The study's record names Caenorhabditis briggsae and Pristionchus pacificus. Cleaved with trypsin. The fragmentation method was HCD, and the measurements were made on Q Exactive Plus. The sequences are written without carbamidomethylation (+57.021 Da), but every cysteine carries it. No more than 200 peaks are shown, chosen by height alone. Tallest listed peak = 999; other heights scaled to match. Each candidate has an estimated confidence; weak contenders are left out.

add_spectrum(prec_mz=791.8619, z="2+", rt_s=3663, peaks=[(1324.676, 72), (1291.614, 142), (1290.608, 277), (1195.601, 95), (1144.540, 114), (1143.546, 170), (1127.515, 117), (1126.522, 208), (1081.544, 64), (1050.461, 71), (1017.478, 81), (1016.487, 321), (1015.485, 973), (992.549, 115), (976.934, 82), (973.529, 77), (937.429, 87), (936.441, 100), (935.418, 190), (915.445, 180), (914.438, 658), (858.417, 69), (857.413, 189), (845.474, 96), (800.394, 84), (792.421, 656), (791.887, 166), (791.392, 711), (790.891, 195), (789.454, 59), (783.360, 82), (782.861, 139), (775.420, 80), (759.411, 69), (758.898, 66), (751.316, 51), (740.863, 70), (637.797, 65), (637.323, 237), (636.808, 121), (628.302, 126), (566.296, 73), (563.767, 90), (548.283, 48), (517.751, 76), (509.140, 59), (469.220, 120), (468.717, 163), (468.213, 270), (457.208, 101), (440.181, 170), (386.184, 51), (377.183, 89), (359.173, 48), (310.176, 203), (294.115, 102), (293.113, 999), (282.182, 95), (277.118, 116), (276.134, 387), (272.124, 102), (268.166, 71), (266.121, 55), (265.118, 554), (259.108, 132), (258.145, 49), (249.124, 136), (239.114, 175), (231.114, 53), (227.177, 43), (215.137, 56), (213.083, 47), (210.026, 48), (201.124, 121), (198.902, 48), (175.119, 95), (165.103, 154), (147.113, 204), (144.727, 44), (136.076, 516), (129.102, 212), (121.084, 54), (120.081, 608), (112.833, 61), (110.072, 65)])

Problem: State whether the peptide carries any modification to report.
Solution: No, none to report.

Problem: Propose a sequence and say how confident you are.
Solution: {"YEFQTGGYAQQYK": "99%"}

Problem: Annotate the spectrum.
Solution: 293.113 b2, 1015.485 y9, 914.438 y8, 120.081 imm. F, 265.118 a2, 136.076 imm. Y, 276.134 int. FQ, 1016.487 y9+i, 1290.608 y11, 129.102 y1-H2O, 1126.522 y10-NH3, 147.113 y1, 310.176 y2, 857.413 y7, 915.445 y8+i, 440.181 b3, 1143.546 y10, 1291.614 y11+i, 782.861 prec-H2O^2, 249.124 int. EF-CO, 259.108 int. EF-H2O, 636.808 y11-H2O^2, 277.118 int. EF, 1144.540 y10+i, 294.115 b2+i, 563.767 y10-NH3^2, 377.183 int. FQT, 800.394 y6, 783.360 prec-H2O^2+i, 566.296 y4, 858.417 y7+i, 266.121 a2+i, 121.084 imm. F+i, 548.283 y4-H2O, 359.173 int. FQT-H2O